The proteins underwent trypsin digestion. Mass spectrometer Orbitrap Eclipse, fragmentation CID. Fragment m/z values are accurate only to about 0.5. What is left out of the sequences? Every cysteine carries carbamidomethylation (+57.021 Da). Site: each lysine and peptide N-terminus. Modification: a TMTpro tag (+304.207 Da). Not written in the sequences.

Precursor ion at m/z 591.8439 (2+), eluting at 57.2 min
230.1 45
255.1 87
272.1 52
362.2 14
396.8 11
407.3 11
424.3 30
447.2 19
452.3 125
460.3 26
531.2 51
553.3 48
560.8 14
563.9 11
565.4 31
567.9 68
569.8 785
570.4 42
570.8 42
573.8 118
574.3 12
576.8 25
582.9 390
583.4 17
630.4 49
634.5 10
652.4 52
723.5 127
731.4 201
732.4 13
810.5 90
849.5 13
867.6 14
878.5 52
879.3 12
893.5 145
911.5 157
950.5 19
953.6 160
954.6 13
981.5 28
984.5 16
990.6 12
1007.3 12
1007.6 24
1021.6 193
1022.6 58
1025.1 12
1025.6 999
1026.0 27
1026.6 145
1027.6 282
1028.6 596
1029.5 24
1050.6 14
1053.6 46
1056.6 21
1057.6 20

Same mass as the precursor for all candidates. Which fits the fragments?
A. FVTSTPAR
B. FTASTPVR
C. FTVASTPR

Result: C, FTVASTPR.

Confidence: very high, 99%
Identified fragments: y2-NH3+ 255.1, y2+ 272.1, a1+ 424.3, b1+ 452.3, y4+ 460.3, y5+ 531.2, b2+ 553.3, parent-H2O++ 582.9, y6+ 630.4, b3+ 652.4, b4+ 723.5, y7+ 731.4, y7+ M+1 732.4, b5+ 810.5, b6-H2O+ 893.5, b6+ 911.5